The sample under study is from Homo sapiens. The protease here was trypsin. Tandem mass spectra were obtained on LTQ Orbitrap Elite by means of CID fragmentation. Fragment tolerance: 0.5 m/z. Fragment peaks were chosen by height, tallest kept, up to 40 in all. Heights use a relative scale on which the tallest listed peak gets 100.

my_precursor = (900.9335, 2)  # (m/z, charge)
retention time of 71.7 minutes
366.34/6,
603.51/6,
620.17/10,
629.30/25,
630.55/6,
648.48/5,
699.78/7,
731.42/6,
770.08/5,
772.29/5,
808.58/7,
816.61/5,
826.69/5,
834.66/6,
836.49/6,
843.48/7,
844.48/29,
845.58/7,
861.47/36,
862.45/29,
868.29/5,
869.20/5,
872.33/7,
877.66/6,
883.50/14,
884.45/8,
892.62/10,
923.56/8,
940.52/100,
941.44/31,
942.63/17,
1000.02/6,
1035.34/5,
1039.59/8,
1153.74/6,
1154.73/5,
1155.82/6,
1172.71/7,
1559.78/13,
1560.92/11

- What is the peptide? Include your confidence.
  - IQGGYENVPTIDIHMN (prob. 0.99)

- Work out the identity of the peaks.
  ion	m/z
y_8	940.52
b_8	861.47
y_8+i	941.44
b_8-17 or y_15^2	844.48
y_5	629.30
y_14	1559.78
y_14+i	1560.92
y_9	1039.59
y_8-17	923.56
b_11	1172.71
y_10	1153.74
b_6	648.48

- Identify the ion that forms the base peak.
  m/z 940.52 is labelled y_8, which refers to the last 8 residues (PTIDIHMN), charge 1+.

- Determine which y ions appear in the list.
  y5, y8, y9, y10 and y14.

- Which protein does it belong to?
  Procollagen-lysine,2-oxoglutarate 5-dioxygenase 1 (PLOD1, Q02809), residues 589 to 604.

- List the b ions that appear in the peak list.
  b6, b8 and b11.